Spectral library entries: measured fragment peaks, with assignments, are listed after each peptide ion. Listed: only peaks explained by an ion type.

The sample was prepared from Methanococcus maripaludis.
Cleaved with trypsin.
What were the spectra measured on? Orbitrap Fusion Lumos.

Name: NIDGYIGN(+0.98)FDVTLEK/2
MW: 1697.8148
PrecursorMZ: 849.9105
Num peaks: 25
102.054 3 imm. E
120.080 12 imm. F
129.101 10 y1-H2O
136.075 32 imm. Y
147.112 5 y1
183.113 14 VT-H2O internal
187.144 8 TL-CO internal
200.138 100 a2
201.123 10 VT internal
215.139 6 TL internal
228.133 20 b2
258.144 8 y2-H2O
276.155 9 y2
336.119 24 DGY internal
389.239 7 y3
490.287 21 y4
546.220 7 b5-NH3
589.358 12 y5
704.383 10 y6
966.487 11 y8
1023.500 70 y9
1136.586 30 y10
1356.685 7 y12
1454.693 7 y13-NH3
1471.689 33 y13
Conf.: fairly confident, 95%

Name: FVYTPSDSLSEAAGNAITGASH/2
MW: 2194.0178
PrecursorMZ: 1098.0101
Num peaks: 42
110.071 7 imm. H
120.080 43 imm. F
136.075 37 imm. Y
156.076 35 y1
185.091 8 PS internal
219.148 91 a2
225.096 11 y2-H2O
237.123 23 YT-CO internal
243.108 42 y2
247.143 67 b2
265.117 32 YT internal
282.107 9 PSD-H2O internal
300.117 27 PSD internal
314.147 15 y3
371.166 33 y4
387.151 14 PSDS internal
410.206 35 b3
472.215 67 y5
493.242 9 b4-H2O
500.231 9 PSDSL internal
511.252 25 b4
585.299 16 y6
656.334 18 y7
770.371 14 y8
810.375 11 b7
827.398 46 y9
842.891 36 y18 2+
893.410 10 y19 2+
898.432 29 y10
965.937 7 y20-H2O 2+
966.437 10 y20-NH3 2+
969.471 39 y11
1089.506 14 precursor-NH3 2+
1185.540 55 y13
1298.615 23 y14
1385.654 20 y15
1500.702 9 y16
1587.706 11 y17
1667.746 13 y18-NH3
1684.766 84 y18
1685.769 100 y18 13C
1785.809 10 y19
Conf.: confident, 99%

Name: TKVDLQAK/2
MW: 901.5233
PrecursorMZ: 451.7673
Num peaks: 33
84.044 9 imm. Q-NH3
84.080 20 imm. K-NH3
86.095 8 imm. L/I
101.070 3 imm. Q
129.101 100 y1-H2O
130.085 5 y1-NH3
147.112 7 y1
187.106 2 VD-CO internal
200.138 2 y2-H2O
201.122 5 y2-NH3
212.138 9 b2-H2O
213.121 2 b2-NH3
215.102 3 VD internal
218.148 12 y2
229.117 3 DL internal
230.149 16 b2
242.149 6 LQ internal
311.206 4 b3-H2O
328.193 6 y6-H2O 2+
329.181 5 y3-NH3
329.217 5 b3
346.207 6 y3
357.175 6 DLQ internal
392.732 3 y7-NH3 2+
401.243 13 y7 2+
428.213 4 DLQA internal
442.758 2 precursor-H2O 2+
444.241 2 b4
456.244 3 VDLQ internal
459.290 15 y4
574.317 22 y5
673.385 56 y6
801.482 2 y7
Conf.: confident, 99%

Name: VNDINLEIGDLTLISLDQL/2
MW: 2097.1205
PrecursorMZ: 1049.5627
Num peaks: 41
173.128 50 IS-CO internal
197.128 26 LT-H2O internal
201.122 75 IS internal
214.117 20 b2
215.138 18 LT internal
228.133 26 IN internal
229.118 17 DI internal
230.077 17 ND internal
242.149 86 y2-H2O
243.133 77 y2-NH3
244.092 100 DQ internal
260.160 41 y2
298.139 48 SLD-H2O internal
316.149 31 SLD internal
329.144 83 b3
343.161 24 NDI internal
357.176 69 y3-H2O
358.160 56 y3-NH3
375.185 43 y3
414.232 17 a4
442.225 19 b4
444.208 58 SLDQ internal
456.245 22 DINL internal
457.202 17 NDIN internal
539.235 19 b5-NH3
556.273 22 b5
557.288 23 y5-H2O
575.301 62 y5
652.324 19 b6-NH3
669.349 31 b6
670.372 22 y6-H2O
688.391 23 y6
781.376 28 b7-NH3
798.399 39 b7
894.445 21 b8-NH3
911.479 36 b8
1083.514 25 b10
1196.598 19 b11
1279.639 24 b12-H2O
1392.726 20 b13-H2O
1393.721 21 b13-NH3
Conf.: confident, 99%

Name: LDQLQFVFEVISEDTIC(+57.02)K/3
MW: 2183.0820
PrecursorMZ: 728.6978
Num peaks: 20
120.080 55 imm. F
147.112 14 y1
229.115 11 b2
242.149 14 QL internal
247.143 12 FV internal
249.123 12 FE-CO internal
277.117 30 FE internal
307.143 53 y2
357.176 25 b3
433.159 16 SEDT internal
521.271 18 y4
598.324 13 b5
636.308 15 y5
765.343 17 y6
844.459 20 b7
852.375 100 y7
965.455 39 y8
966.459 48 y8 13C
1120.548 29 b9
1219.645 15 b10
Conf.: confident, 99%